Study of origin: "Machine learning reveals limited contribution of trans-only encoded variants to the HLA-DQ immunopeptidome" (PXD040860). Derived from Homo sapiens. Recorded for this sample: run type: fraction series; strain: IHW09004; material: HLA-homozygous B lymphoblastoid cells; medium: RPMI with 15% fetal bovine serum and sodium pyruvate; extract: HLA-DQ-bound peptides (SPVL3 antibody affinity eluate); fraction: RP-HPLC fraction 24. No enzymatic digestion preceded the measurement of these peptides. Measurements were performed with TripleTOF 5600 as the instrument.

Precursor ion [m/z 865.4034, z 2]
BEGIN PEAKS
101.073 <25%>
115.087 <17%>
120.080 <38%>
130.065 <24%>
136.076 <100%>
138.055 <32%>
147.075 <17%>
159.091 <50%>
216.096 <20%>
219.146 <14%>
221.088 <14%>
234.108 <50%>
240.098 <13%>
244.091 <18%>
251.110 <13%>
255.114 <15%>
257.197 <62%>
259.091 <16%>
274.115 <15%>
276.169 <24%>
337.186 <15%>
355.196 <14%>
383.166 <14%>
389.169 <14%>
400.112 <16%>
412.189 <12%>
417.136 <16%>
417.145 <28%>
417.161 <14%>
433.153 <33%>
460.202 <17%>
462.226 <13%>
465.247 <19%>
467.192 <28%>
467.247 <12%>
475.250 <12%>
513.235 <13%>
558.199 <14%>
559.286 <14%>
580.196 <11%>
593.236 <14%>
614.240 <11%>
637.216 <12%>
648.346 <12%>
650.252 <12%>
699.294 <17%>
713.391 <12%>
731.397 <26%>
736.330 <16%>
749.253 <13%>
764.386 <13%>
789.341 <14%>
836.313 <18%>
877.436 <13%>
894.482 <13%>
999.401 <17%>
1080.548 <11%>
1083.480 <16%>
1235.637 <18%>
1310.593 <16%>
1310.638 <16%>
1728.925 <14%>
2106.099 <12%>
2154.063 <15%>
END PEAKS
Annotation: {"y1": 147.075, "y2": 234.108, "y5": 650.252, "y6": 836.313, "y7": 999.401, "b6": 731.397, "b7": 894.482, "b8": 1080.548, "b10": 1310.593, "y2-18": 216.096, "b6-18": 713.391, "b7-17": 877.436, "a2": 219.146, "WDD internal": 417.136, "YWDD internal": 580.196, "imm(Q)": 101.073, "imm(F)": 120.080, "imm(Y)": 136.076, "imm(W)": 159.091}
Call: VFKNEIYWDDWSQ, high, 99%
PTMs: none
Formula: C82H108N18O24
Calculated mass: 1728.7784 Da
Mass error: +8.0 ppm
Share of listed intensity explained: 38%
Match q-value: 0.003
Protein match: Sortilin-related receptor (SORL1, Q92673)
Taxon: Homo sapiens
Precursor neutral mass: 1728.792 Da
Order not fixed by the main ion series: V1-I6